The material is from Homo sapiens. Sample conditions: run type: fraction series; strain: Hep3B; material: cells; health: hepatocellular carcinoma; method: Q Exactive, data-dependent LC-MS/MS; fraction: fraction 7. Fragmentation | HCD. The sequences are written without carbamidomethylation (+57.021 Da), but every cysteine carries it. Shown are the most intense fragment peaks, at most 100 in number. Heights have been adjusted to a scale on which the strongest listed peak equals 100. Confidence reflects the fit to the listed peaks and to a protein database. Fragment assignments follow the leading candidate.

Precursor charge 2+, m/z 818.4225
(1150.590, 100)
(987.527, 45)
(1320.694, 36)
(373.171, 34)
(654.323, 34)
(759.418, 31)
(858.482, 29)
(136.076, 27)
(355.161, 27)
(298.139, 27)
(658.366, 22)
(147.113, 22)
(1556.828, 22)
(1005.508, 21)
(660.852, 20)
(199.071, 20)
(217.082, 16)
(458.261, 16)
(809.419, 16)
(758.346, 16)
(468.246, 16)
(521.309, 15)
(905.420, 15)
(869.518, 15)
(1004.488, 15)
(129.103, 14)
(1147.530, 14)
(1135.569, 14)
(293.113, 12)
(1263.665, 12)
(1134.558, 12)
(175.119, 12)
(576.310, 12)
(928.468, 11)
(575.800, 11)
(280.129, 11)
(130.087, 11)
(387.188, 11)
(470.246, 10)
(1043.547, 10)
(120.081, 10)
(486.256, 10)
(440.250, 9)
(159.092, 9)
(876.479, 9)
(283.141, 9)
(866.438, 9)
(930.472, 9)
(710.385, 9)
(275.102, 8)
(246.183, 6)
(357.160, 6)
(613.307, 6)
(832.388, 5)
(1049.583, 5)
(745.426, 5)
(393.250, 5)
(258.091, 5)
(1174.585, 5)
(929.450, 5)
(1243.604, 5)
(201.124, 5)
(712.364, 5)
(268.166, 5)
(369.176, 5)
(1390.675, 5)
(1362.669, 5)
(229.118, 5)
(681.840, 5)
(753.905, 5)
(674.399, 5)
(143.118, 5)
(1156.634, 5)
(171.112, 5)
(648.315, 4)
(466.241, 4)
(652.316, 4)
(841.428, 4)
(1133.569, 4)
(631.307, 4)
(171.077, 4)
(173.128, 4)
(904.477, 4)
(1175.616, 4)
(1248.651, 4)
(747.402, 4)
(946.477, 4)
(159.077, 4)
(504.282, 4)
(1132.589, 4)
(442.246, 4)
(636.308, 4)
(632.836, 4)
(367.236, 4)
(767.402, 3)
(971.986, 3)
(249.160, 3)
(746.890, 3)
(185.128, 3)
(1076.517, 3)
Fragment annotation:
y1 147.113
y2 246.183
y3 393.250
y4 521.309
y5 658.366
y6 759.418
y7 858.482
y8 987.527
y9 1150.590
y9^2 575.800
y10 1263.665
y11 1320.694
y11^2 660.852
y12^2 710.385
y13^2 753.905
b2 217.082
b4 373.171
b5 486.256
b11 1243.604
b12 1390.675
y1-H2O 129.103
y1-NH3 130.087
y4-NH3 504.282
y9-H2O 1132.589
y9-NH3 1133.569
b2-H2O 199.071
b3-H2O 298.139
b4-H2O 355.161
b5-H2O 468.246
b6-H2O 631.307
a5 458.261
a12 1362.669
p-H2O^2 809.419
internal GI-CO 143.118
internal GI 171.112
internal VT-CO 173.128
internal VT 201.124
internal EV 229.118
internal YE-H2O 275.102
internal YE 293.113
internal VTHQ 466.241
imm(F) 120.081
imm(Y) 136.076
Matches:
* ESVGIYEVTHQFVK - very strong
Chemical formula: C75H114N18O23; Monoisotopic mass: 1634.8304 Da; Matched intensity: 60%; Source protein: CXXC motif containing zinc binding protein (CZIB, Q9NWV4); Taxon: Homo sapiens; Residues whose order the peaks leave open: none